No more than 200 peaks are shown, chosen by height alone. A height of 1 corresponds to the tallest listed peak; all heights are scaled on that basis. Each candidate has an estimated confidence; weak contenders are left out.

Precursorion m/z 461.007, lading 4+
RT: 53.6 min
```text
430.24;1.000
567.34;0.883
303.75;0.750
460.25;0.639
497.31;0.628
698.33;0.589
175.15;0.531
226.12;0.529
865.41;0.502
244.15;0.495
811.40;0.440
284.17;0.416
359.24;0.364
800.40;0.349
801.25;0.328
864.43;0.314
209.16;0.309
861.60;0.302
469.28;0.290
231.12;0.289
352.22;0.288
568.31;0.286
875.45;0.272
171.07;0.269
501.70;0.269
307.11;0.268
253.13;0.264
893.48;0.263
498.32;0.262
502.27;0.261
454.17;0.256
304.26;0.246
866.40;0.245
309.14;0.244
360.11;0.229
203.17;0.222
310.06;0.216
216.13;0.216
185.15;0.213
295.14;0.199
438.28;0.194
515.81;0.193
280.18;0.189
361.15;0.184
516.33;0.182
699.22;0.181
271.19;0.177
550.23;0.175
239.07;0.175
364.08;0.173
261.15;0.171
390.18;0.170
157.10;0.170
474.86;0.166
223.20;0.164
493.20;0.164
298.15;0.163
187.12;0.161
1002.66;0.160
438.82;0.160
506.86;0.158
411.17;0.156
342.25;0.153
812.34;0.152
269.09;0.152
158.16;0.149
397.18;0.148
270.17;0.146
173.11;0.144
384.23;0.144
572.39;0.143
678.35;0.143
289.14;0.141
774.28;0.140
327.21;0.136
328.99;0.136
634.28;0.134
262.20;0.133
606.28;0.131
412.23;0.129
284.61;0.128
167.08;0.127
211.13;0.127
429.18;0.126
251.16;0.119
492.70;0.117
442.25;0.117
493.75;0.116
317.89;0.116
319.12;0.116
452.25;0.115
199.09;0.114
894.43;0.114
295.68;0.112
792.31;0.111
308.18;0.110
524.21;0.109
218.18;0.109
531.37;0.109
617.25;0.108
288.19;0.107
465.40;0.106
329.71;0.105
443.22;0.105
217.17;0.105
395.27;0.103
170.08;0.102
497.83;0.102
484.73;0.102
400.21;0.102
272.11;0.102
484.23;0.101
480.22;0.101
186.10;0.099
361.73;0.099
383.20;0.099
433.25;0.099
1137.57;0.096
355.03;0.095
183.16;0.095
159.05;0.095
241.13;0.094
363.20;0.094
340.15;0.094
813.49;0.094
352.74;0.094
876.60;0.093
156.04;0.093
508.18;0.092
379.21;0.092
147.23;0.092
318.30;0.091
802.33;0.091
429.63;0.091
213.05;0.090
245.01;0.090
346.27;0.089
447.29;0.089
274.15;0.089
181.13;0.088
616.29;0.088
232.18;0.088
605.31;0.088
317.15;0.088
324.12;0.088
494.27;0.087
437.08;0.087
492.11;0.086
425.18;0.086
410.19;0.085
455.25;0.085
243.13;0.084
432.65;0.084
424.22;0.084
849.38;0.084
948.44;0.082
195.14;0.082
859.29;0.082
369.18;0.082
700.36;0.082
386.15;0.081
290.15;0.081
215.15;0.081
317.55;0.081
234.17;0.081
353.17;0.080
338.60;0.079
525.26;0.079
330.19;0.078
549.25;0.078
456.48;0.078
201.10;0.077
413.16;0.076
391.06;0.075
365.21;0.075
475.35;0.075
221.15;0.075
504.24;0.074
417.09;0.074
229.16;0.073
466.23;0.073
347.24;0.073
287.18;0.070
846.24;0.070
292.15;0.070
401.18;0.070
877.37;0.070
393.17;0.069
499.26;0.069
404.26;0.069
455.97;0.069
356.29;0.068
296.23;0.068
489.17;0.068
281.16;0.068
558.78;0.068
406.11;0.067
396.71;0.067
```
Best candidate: IRLNHSATHLMHAALR [confident]
Intensity explained: 23%
Cleavages seen: 13 of 15
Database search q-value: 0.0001
Source protein: Alanine--tRNA ligase (alaS, Q8X3W8)
Protein positions: 560-575
Precursor neutral mass: 1839.999 Da
Identified fragments:
430.24 → y4
567.34 → y5
497.31 → b4
698.33 → y6
175.15 → y1
811.40 → y7
284.17 → y5(2+)
359.24 → y3
864.43 → y15(2+)
568.31 → y5 M+1
893.48 → b8
515.81 → b9(2+)
699.22 → y6 M+1
157.10 → y1-H2O
474.86 → y8(2+)
812.34 → y7 M+1
572.39 → b10(2+)
634.28 → b5
894.43 → b8 M+1
288.19 → y2
383.20 → b3
447.29 → b8(2+)
948.44 → y8
549.25 → y5-H2O
396.71 → b7(2+)

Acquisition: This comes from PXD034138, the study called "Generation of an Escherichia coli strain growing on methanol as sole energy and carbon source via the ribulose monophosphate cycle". The sample derives from Escherichia coli. Recorded for this sample: material: cells. Proteolysis was carried out with trypsin. Acquisition was done on Orbitrap Fusion Lumos. MS2 resolution: low (0.5 m/z tolerance).